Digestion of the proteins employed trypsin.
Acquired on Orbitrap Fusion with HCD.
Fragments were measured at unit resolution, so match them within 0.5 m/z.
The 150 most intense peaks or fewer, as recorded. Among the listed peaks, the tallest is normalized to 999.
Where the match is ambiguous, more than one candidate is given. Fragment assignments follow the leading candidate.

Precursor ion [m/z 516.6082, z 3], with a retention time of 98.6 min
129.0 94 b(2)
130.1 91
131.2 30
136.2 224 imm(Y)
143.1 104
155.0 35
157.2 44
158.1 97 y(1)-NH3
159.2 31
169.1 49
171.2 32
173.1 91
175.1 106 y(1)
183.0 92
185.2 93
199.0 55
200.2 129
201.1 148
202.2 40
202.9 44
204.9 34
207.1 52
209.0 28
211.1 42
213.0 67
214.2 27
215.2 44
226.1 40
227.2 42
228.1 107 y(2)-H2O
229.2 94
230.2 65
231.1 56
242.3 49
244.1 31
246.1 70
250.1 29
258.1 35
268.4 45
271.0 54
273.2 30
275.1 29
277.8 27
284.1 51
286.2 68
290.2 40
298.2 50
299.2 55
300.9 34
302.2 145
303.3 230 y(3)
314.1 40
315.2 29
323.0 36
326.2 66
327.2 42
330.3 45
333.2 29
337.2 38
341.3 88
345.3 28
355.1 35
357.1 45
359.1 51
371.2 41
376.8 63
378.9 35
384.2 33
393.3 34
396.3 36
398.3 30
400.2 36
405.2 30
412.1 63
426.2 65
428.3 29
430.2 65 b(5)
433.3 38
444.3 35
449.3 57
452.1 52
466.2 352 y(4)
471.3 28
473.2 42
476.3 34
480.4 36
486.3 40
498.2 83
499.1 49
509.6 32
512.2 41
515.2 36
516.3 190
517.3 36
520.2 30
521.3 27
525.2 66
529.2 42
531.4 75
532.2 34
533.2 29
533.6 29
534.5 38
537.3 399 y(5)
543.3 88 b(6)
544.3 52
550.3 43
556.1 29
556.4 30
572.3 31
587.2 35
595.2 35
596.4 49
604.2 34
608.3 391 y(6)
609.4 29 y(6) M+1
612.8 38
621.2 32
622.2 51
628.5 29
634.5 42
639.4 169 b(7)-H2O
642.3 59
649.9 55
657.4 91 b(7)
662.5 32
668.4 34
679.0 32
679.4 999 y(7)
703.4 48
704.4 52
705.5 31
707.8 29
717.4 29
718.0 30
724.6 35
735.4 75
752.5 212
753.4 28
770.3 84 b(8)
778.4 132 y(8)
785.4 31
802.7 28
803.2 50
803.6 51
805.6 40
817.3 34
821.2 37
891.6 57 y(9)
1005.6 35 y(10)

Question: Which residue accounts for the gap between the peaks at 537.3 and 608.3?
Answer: gap=71.0; residue=alanine (A); residue mass=71.0

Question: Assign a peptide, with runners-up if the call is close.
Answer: GATEAINLVAAAYGAR (prob. 99%)

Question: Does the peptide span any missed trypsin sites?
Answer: There are none.

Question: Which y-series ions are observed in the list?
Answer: y1, y3, y4, y5, y6, y7, y8, y9 and y10.

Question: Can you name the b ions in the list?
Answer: b2, b5, b6, b7 and b8.

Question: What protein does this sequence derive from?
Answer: cysteine desulfurase (AB1Y20_012386, A0AB34IPJ2), residues 114 to 129.